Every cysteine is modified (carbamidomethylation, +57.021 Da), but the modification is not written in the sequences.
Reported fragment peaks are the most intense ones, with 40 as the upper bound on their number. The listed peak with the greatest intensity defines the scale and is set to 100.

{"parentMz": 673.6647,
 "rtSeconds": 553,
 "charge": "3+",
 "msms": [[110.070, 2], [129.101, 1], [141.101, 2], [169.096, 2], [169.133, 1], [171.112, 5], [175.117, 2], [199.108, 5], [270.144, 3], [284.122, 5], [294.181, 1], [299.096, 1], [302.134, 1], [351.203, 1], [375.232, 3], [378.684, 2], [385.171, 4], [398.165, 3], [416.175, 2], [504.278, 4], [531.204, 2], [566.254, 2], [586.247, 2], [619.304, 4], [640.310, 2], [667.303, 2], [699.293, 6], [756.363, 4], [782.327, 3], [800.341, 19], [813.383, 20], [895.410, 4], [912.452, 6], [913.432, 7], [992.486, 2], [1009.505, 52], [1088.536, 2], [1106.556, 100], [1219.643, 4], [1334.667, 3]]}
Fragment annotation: 175.117 y1, 375.232 y3, 504.278 y4, 619.304 y5, 756.363 y6, 378.684 y6(2+), 813.383 y7, 912.452 y8, 1009.505 y9, 1106.556 y10, 1219.643 y11, 1334.667 y12, 199.108 b2, 270.144 b3, 385.171 b4, 586.247 b7, 800.341 b9, 913.432 b10, 667.303 b8-18, 782.327 b9-18, 895.410 b10-18, 171.112 a2, 141.101 PA-28 internal, 169.096 PA internal, 284.122 PAD internal, 294.181 PPV internal, 302.134 SVD internal, 351.203 PPVG internal, 398.165 PADGG internal, 110.070 imm. H
Sequence: TPADGGSVDLPPVGHDELSR, 99%
Mods: none
Chemical formula: C85H135N25O32
Share of listed intensity explained: 93%
Backbone bonds with an ion: 15 of 19
Precursor neutral mass: 2017.972 Da

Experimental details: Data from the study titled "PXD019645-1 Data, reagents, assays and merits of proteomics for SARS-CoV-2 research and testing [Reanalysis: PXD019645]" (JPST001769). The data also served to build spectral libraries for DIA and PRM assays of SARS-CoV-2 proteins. Proteins were cut into peptides with trypsin. Source instrument: Orbitrap Fusion Lumos.